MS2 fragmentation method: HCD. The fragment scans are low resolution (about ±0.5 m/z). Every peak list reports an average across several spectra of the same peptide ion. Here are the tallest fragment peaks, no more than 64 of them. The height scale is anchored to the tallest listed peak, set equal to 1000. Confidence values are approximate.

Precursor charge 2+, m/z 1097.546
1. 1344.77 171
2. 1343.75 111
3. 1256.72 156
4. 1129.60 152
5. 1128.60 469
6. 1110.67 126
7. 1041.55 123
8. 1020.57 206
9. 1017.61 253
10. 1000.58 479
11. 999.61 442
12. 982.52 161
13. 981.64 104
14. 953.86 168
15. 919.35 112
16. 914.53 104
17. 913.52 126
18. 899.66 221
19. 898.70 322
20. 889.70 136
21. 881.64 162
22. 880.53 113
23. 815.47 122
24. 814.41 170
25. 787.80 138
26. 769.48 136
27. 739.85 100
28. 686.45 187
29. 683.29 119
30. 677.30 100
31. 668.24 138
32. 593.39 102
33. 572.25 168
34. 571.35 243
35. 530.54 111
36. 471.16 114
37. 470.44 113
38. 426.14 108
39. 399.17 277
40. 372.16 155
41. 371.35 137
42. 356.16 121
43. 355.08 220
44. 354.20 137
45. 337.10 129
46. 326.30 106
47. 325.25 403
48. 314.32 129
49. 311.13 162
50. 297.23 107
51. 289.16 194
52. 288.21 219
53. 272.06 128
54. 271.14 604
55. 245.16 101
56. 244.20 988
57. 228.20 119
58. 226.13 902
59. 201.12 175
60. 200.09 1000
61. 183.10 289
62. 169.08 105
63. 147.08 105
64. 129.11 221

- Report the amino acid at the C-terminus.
  It is lysine (K).

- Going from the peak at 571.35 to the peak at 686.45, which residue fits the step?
  The separation is 115.10, consistent with aspartate (D) at residue mass 115.03.

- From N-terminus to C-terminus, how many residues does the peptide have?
  Its length is 20 residues.

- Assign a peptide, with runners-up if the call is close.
  AQAQPQVQSQSQVQDQAQPK
Match probability: 99%

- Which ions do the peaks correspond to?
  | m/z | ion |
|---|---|
| 129.11 | y1-H2O |
| 147.08 | y1 |
| 183.10 | b2-NH3 |
| 200.09 | b2 |
| 226.13 | y2-H2O |
| 244.20 | y2 |
| 271.14 | b3 |
| 354.20 | y3-H2O |
| 372.16 | y3 |
| 399.17 | b4 |
| 571.35 | y5 |
| 686.45 | y6 |
| 814.41 | y7 |
| 898.70 | y16²⁺ |
| 913.52 | y8 |
| 1041.55 | y9 |
| 1128.60 | y10 |
| 1129.60 | y10 iso1 |
| 1256.72 | y11 |
| 1343.75 | y12 |

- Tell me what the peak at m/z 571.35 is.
  The ion at m/z 571.35 is y5, corresponding to the last 5 residues (QAQPK), charge 1+.